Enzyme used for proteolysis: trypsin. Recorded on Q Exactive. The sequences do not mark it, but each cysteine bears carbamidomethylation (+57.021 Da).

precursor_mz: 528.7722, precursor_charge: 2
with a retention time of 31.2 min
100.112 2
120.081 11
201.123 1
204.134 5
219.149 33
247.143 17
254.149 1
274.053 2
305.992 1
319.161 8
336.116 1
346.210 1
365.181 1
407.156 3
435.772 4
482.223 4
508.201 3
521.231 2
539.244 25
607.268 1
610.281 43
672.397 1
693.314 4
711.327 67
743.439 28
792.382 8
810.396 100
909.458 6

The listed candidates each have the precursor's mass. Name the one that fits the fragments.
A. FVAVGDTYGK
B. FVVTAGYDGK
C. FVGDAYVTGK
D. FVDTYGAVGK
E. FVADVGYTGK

B, peptide FVVTAGYDGK.

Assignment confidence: confident, 99%
Labelled peaks:
120.081,F immonium
201.123,int VT
204.134,y2
219.149,a2
247.143,b2
319.161,y3
336.116,int GYD
346.210,b3
407.156,int AGYD
482.223,y4
521.231,y5-H2O
539.244,y5
610.281,y6
693.314,y7-H2O
711.327,y7
792.382,y8-H2O
810.396,y8
909.458,y9